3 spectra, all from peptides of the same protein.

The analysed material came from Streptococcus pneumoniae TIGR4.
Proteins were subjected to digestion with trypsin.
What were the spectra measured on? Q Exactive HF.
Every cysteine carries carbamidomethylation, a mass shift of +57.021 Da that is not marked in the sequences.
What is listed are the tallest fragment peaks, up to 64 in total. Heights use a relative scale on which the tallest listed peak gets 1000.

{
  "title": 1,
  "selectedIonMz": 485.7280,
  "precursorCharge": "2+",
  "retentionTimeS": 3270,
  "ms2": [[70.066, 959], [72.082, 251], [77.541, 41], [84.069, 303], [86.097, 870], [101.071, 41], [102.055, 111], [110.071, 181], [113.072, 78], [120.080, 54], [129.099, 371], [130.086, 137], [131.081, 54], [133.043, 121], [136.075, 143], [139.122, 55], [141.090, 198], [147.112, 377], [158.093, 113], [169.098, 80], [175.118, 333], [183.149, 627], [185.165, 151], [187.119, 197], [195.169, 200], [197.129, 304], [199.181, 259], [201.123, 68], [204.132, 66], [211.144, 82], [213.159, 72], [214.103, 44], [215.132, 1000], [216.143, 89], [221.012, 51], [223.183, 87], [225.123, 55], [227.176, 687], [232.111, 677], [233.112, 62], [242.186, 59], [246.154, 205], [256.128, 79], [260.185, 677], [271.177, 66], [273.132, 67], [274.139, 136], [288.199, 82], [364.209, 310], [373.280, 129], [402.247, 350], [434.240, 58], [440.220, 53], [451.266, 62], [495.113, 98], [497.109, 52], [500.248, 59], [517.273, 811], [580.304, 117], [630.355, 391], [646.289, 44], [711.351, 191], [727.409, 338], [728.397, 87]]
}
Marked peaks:
imm(L/I)	86.10
a2	232.11
y1	175.12
imm(V)	72.08
y5	711.35
imm(Y)	136.08
a1	133.04
y4	580.30
y1-NH3	158.09
imm(E)	102.06
y2	288.20
y2-NH3	271.18
y3	451.27
y3-NH3	434.24
Sequences that fit:
- CVMEYLR | very high, 98%
Further peaks fit a co-eluting peptide: ELPIDNIR [z=2] - y3 402.25, y4 517.27, y5 630.36, y6 727.41

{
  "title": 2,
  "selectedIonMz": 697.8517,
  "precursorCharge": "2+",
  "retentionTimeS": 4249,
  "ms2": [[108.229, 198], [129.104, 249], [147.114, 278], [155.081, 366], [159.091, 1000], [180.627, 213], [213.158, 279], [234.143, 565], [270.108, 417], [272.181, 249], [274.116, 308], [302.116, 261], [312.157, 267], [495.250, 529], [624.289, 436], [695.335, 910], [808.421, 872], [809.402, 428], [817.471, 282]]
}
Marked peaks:
imm(W)	159.09
y7	695.34
y8	808.42
y2	234.14
y5	495.25
y6	624.29
b3-H2O	270.11
b2-H2O	155.08
y1	147.11
Sequences that fit:
- ATDWLIAEGGFSK | very high, 99%

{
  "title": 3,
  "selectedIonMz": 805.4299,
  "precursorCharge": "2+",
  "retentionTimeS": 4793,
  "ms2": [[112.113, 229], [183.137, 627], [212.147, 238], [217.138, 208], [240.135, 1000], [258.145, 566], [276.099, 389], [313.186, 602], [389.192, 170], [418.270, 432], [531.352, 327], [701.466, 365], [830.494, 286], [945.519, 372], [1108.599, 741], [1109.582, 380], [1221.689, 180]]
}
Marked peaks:
b3-H2O	240.14
y10	1108.60
b3	258.15
y4	418.27
y9	945.52
y7	701.47
y5	531.35
y8	830.49
y11	1221.69
b4	389.19
Sequences that fit:
- LSGMIYDEGLLGTLK | very high, 99%

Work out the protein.
Methyltransferase (SP_1578, A0A0H2UR29).

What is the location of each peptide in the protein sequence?
ATDWLIAEGGFSK (24-36), CVMEYLR (125-131), LSGMIYDEGLLGTLK (197-211).

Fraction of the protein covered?
Covered residues: 35/252 (14%).